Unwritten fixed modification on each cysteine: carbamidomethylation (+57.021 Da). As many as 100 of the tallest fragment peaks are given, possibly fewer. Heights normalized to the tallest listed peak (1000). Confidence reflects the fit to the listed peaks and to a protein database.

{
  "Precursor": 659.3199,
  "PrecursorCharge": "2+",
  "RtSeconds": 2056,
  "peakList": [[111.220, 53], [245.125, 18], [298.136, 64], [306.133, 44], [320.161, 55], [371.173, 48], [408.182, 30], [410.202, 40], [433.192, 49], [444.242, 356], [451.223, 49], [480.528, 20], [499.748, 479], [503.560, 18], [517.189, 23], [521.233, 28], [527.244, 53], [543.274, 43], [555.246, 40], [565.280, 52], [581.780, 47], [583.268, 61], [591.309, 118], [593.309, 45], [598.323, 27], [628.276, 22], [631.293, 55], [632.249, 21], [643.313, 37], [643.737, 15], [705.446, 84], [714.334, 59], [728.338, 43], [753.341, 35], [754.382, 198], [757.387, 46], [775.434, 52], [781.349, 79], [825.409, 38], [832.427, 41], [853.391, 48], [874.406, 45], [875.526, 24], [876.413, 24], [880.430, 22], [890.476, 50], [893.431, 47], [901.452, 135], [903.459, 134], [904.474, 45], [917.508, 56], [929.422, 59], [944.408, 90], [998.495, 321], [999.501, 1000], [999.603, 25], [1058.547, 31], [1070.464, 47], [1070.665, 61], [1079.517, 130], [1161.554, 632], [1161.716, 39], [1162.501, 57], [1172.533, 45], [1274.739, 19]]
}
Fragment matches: y4 444.24, y5 +F 591.31, y6 +Y 754.38, y7(2+) +F 451.22, y8 +P 998.50, y8(2+) 499.75, y9 +Y 1161.55, b3 +GVY 320.16, b7 874.41, int. PF 245.13, int. PEA 298.14, int. PFYFPE 781.35
Peptide candidates: {"GVYPFYFPEAK": "99%"}
PTMs: none
Monoisotopic mass: 1316.6441 Da
From protein: Pyruvate kinase (PDIGIT_LOCUS9029, A0A9W4UGU4)
Residues: 451-461
Precursor neutral mass: 1316.625 Da
Order taken from the database: G1-V2, P8-K11

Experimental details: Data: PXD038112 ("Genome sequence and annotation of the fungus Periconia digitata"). Biological source: Periconia digitata. Sample conditions: strain: Y3 (CNCM I-4278); material: mycelium. The peptides come from proteins digested with trypsin. Instrument | timsTOF Pro.